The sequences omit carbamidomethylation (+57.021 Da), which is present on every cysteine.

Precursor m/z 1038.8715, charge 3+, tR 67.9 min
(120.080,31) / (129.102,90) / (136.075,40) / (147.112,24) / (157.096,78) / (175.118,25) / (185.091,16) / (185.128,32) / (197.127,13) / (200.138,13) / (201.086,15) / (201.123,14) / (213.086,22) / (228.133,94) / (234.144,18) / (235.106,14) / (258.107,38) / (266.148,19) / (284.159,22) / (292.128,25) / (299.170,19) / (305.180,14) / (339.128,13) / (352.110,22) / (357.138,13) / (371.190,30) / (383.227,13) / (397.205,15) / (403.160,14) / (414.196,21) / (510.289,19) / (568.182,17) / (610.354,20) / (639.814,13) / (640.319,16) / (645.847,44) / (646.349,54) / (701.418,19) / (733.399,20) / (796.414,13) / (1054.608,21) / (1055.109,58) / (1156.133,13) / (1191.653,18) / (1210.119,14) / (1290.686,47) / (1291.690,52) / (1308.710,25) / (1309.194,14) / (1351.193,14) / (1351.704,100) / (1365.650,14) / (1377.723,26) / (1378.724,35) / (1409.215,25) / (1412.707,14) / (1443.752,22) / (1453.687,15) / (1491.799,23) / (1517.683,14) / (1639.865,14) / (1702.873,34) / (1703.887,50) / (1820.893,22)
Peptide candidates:
1) [Carbamyl]-LAADPSVVNLGQGFPDISPPTYVKEELSK, 90%
Mods: carbamylation on the N-terminus | Molecular formula: C140H220N34O46 | Matched intensity: 54% | Cleavages seen: 11 of 28 | Protein's organism: Homo sapiens
Annotated peaks: 120.08 -> F immonium, 129.10 -> a1, 136.08 -> Y immonium, 147.11 -> y1, 157.10 -> b1, 200.14 -> a2, 228.13 -> b2, 234.14 -> y2, 258.11 -> internal-AAD, 266.15 -> internal-PSV-H2O, 284.16 -> internal-PSV, 299.17 -> b3, 383.23 -> internal-PSVV, 414.20 -> b4, 610.35 -> internal-PSVVNL, 645.85 -> y11++, 646.35 -> y11++ iso1, 733.40 -> y6, 796.41 -> b8, 1290.69 -> y11, 1291.69 -> y11 iso1, 1351.19 -> y25++, 1377.72 -> y12, 1378.72 -> y12 iso1, 1412.71 -> b14, 1702.87 -> y15, 1703.89 -> y15 iso1

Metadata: Derived from Homo sapiens. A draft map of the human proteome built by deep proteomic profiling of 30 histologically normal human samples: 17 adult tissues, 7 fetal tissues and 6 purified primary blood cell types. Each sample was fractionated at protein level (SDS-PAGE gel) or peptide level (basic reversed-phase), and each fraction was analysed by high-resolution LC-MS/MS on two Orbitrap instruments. Sample details: clinical group: histologically normal; time: fetal; material: testis; extract: basic reversed-phase peptide fractionation; method: basic reversed-phase fractionation, LTQ Orbitrap Elite; fraction: 24. Proteins were proteolysed with trypsin. How were the ions fragmented? By HCD.